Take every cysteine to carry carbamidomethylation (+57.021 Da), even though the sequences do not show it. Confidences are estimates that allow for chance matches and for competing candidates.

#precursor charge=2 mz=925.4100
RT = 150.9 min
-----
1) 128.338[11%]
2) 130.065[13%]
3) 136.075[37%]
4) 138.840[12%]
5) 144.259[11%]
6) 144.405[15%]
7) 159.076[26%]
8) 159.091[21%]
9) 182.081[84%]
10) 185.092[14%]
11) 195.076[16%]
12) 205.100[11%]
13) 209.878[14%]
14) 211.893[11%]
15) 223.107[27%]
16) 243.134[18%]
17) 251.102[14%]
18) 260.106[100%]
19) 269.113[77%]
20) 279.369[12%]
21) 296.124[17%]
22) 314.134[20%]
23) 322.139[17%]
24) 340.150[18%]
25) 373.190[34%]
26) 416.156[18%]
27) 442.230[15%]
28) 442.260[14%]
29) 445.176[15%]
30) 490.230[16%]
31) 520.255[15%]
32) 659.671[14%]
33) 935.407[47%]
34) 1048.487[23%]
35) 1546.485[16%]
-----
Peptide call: VCIFNDWLETTMASY (confidence 60%); or VCLFNDWLETTMASY (confidence 35%)
Matched peaks (best match): 136.075 immonium Y, 159.076 internal-AS, 159.091 immonium W, 182.081 y1, 243.134 internal-LE, 251.102 y2-18, 260.106 b2, 269.113 y2, 322.139 y3-18, 340.150 y3, 373.190 b3, 416.156 internal-NDW, 490.230 internal-IFND, 520.255 b4, 935.407 b7, 1048.487 b8

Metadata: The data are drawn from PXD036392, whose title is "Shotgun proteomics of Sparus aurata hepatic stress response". Organism of origin: Sparus aurata. Sample details: material: liver; trial: net handling; time: 45 days. Proteins were subjected to digestion with trypsin. Mass spectrometer used: Q Exactive.